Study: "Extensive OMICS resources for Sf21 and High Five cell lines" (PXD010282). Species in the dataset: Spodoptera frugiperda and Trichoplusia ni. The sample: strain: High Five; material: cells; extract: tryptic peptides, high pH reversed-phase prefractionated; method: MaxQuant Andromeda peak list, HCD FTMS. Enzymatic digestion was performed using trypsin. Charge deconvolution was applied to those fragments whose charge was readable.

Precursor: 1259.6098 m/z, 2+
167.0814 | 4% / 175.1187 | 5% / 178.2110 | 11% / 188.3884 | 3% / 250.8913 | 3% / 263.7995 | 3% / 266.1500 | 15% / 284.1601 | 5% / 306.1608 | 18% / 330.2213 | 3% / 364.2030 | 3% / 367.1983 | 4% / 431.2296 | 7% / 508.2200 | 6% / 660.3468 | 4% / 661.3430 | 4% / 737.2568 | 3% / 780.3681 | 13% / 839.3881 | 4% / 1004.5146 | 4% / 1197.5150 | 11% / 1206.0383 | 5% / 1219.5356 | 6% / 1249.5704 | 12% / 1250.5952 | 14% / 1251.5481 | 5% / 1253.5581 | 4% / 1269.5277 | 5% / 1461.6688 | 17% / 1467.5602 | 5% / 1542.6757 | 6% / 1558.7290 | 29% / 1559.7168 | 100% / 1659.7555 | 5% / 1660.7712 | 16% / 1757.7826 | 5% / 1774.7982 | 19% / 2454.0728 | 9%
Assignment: VTPSVFLDTPPDSQGLLQDSDMR - probable, 90%
Modified residues: none
Cleavages seen: 8 of 22
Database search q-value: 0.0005
Protein match: Pre-mRNA cleavage complex 2 protein Pcf11 isoform X1 (LOC113502975, A0A7E5WIE8)
Location: 772-794
Measured neutral mass: 2517.205 Da
Labelled peaks: {"y1": 175.1187, "int(PSV-H2O)": 266.1500, "int(PSV)": 284.1601, "y2": 306.1608, "b4-H2O": 367.1983, "int(PSVF)": 431.2296, "y4": 508.2200, "y11": 1249.5704, "parent-H2O^2": 1250.5952, "y13": 1461.6688, "y14": 1558.7290, "y15": 1659.7555, "y16-NH3": 1757.7826, "y16": 1774.7982}